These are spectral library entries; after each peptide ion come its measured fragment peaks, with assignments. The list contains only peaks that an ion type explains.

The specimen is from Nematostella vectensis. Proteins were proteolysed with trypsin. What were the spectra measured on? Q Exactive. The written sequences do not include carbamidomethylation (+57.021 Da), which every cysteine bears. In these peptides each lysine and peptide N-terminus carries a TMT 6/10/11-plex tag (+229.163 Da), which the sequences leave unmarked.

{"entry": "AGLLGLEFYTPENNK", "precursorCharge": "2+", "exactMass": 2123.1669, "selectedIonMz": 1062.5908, "peak_list": [[120.0807, 7, "F immonium"], [136.0754, 7, "Y immonium"], [230.1696, 100, "cleaved tag"], [273.2115, 10, "a(1)+"], [301.2065, 15, "b(1)+"], [358.2278, 19, "b(2)+"], [376.2749, 32, "y(1)+"], [443.3168, 21, "a(3)+"], [471.3118, 42, "b(3)+"], [490.3171, 12, "y(2)+"], [556.4009, 6, "a(4)+"], [584.3954, 23, "b(4)+"], [604.3596, 17, "y(3)+"], [641.4166, 29, "b(5)+"], [726.5059, 12, "a(6)+"], [754.4994, 19, "b(6)+"], [830.4547, 62, "y(5)+"], [883.5424, 30, "b(7)+"], [931.5026, 20, "y(6)+"], [1030.6128, 18, "b(8)+"], [1094.5669, 10, "y(7)+"], [1165.6797, 6, "a(9)+"], [1193.6748, 15, "b(9)+"], [1241.6301, 10, "y(8)+"], [1294.7219, 14, "b(10)+"], [1370.6760, 9, "y(9)+"], [1540.7793, 11, "y(11)+"], [1653.8636, 6, "y(12)+"]]}
Probability correct: 99%

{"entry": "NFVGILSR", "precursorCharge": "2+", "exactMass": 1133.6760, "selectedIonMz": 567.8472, "peak_list": [[112.0870, 11, "R-NH3 immonium"], [120.0807, 16, "F immonium"], [158.0920, 22, "y(1)-NH3+"], [175.1186, 72, "y(1)+"], [230.1697, 100, "cleaved tag"], [245.1234, 16, "y(2)-NH3+"], [262.1507, 52, "y(2)+"], [344.2125, 18, "b(1)+"], [491.2794, 11, "b(2)+"], [545.3356, 10, "y(5)+"], [590.3475, 13, "b(3)+"], [647.3694, 39, "b(4)+"], [732.4617, 11, "a(5)+"], [760.4533, 32, "b(5)+"], [873.5325, 10, "b(6)+"]]}
Probability correct: 99%

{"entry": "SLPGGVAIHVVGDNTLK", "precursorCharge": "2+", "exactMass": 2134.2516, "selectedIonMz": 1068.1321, "peak_list": [[110.0712, 14, "H immonium"], [230.1693, 100, "cleaved tag"], [317.2007, 89, "b(1)+"], [376.2743, 64, "y(1)+"], [382.2068, 14, "internal PGGVA"], [402.2896, 39, "a(2)+"], [412.2750, 9, "b(2)-H2O+"], [430.2847, 97, "b(2)+"], [489.3580, 17, "y(2)+"], [495.2915, 12, "internal PGGVAI"], [531.3186, 13, "b(9)++"], [580.8503, 13, "b(10)++"], [590.4066, 13, "y(3)+"], [641.3805, 19, "b(5)+"], [704.4472, 55, "y(4)+"], [712.4511, 17, "a(6)+"], [740.4473, 33, "b(6)+"], [811.4838, 42, "b(7)+"], [876.4946, 58, "y(6)+"], [924.5677, 53, "b(8)+"], [975.5633, 57, "y(7)+"], [1061.6262, 49, "b(9)+"], [1074.6307, 30, "y(8)+"], [1160.6924, 21, "b(10)+"], [1211.6904, 55, "y(9)+"], [1259.7622, 14, "b(11)+"], [1324.7697, 16, "y(10)+"], [1395.8086, 15, "y(11)+"], [1431.8087, 20, "b(13)+"], [1705.9716, 92, "y(15)+"]]}
Probability correct: 99%